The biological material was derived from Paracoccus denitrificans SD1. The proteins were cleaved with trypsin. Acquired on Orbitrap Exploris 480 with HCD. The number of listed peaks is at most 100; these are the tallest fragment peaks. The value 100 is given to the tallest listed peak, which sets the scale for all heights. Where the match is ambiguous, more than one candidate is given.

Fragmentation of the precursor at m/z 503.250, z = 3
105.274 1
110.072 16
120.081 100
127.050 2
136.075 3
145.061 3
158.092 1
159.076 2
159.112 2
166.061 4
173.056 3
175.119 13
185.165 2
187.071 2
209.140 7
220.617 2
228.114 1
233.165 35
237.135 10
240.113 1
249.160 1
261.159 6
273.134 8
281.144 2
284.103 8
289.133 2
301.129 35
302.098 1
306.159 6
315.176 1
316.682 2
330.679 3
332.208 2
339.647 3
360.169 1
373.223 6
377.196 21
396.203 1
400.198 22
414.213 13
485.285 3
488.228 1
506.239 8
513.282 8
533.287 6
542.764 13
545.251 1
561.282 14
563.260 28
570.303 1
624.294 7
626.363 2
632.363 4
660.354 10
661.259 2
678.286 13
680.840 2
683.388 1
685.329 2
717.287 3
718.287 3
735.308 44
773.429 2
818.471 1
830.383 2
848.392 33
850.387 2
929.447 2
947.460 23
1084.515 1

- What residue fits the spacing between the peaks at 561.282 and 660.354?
  Delta = 99.072; match: valine (V) (residue mass 99.068).

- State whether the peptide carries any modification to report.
  Affirmative: deamidation on N8.

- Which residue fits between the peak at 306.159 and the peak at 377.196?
  The residue matching the gap of 71.037 is alanine (A), residue mass 71.037.

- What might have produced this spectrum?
  FLYHVLGN[Deamidated]GEAMR
P(correct): 0.99

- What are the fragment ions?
  110.072 H immonium, 120.081 F immonium, 136.075 Y immonium, 145.061 int(GN[Deamidated]-CO), 158.092 y1-NH3, 159.076 int(GE-CO), 173.056 int(GN[Deamidated]), 175.119 y1, 187.071 int(GE), 209.140 int(HV-CO), 233.165 a2, 237.135 int(HV), 261.159 b2, 273.134 int(YH-CO), 281.144 b4^2, 289.133 y2-NH3, 301.129 int(YH), 302.098 int(N[Deamidated]GE), 306.159 y2, 330.679 b5^2, 339.647 y6^2, 360.169 y3-NH3, 377.196 y3, 400.198 int(YHV), 414.213 int(LYH), 488.228 y4-H2O, 506.239 y4, 513.282 int(LYHV), 533.287 a4, 542.764 y10^2, 545.251 y5-H2O, 561.282 b4, 563.260 y5, 624.294 y11^2, 660.354 b5, 661.259 y6-NH3, 678.286 y6, 680.840 y12^2, 718.287 y7-NH3, 735.308 y7, 773.429 b6, 830.383 y8-H2O, 848.392 y8, 929.447 y9-H2O, 947.460 y9, 1084.515 y10